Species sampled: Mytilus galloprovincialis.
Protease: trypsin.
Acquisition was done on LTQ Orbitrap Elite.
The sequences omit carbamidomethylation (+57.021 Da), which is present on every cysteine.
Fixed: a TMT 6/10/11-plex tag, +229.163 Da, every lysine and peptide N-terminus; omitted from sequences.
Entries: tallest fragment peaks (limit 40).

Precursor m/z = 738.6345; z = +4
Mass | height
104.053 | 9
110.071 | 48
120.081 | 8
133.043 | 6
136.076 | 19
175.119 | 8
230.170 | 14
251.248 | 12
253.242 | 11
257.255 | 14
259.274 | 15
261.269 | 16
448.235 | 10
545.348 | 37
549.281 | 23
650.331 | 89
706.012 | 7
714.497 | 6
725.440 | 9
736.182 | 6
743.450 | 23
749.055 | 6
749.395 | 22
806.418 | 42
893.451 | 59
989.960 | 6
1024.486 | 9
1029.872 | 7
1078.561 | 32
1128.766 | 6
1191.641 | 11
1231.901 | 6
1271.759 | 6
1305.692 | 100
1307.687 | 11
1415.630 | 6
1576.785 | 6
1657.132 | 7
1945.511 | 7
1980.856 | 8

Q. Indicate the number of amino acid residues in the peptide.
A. 25 amino acid residues.

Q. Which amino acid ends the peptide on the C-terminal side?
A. Arginine [R].

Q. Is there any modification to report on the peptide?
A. No, none to report.

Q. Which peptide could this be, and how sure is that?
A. LTTPTYGDLNHLISATMSGVTTCLR - confident, 99%

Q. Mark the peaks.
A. 104.053 M immonium | 110.071 H immonium | 133.043 C(cam) immonium | 136.076 Y immonium | 175.119 y_1 | 230.170 whole tag | 448.235 y_3 | 545.348 b_3 | 549.281 y_4 | 650.331 y_5 | 725.440 b_5-H2O | 743.450 b_5 | 749.395 y_6 | 806.418 y_7 | 893.451 y_8 | 1024.486 y_9 | 1078.561 b_8 | 1191.641 b_9 | 1305.692 b_10

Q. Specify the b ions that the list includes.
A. b3, b5, b8, b9 and b10.

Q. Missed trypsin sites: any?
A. No, none.

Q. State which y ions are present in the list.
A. y1, y3, y4, y5, y6, y7, y8 and y9.